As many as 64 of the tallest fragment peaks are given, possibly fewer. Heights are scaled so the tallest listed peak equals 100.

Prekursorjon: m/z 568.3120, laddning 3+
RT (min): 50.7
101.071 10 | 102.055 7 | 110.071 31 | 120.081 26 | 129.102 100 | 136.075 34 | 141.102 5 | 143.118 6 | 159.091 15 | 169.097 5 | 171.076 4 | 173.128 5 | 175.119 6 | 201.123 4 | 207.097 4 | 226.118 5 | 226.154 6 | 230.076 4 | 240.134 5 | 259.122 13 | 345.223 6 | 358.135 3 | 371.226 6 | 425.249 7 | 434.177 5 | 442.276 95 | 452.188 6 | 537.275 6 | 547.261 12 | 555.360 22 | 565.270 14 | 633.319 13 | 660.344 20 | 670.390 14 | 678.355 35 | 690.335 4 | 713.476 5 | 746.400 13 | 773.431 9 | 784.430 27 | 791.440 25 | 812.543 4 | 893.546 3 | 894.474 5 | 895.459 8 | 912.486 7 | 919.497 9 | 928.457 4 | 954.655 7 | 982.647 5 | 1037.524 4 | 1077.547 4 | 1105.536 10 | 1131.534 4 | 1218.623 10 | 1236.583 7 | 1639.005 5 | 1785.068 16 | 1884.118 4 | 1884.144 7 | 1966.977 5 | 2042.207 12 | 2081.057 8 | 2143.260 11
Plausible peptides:
1) EANHLLLQNDLPAVR | 99%
PTMs: none
Molecular formula: C74H123N23O23
Intensity explained: 51%
Backbone bonds with an ion: 10 of 14
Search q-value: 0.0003
Protein: T-complex protein 1 subunit epsilon (CCT5, F1MWD3)
Protein positions: 309-323
Taxon: Bos taurus
Labelled peaks:
- y_4, 442.28
- b_6, 678.36
- immonium H, 110.07
- y_7, 784.43
- b_7, 791.44
- y_5, 555.36
- b_6-H2O, 660.34
- b_5, 565.27
- y_6, 670.39
- b_5-H2O, 547.26
- immonium Q, 101.07
- b_7-H2O, 773.43
- b_8, 919.50
- y_8-NH3, 895.46
- y_8, 912.49
- y_4-NH3, 425.25
- a_1, 102.06
- y_1, 175.12
- y_3, 345.22
- b_4, 452.19
- a_5, 537.28
- int(PA), 169.10
- int(PA-CO), 141.10
- b_4-H2O, 434.18
- y_8-H2O, 894.47
- b_10-NH3, 1131.53
- int(ND), 230.08
- int(QND), 358.14

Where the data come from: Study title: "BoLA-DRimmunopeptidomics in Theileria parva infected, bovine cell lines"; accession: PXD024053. The biological material was derived from Bos taurus. Peptides analyzed as is, no protease digest.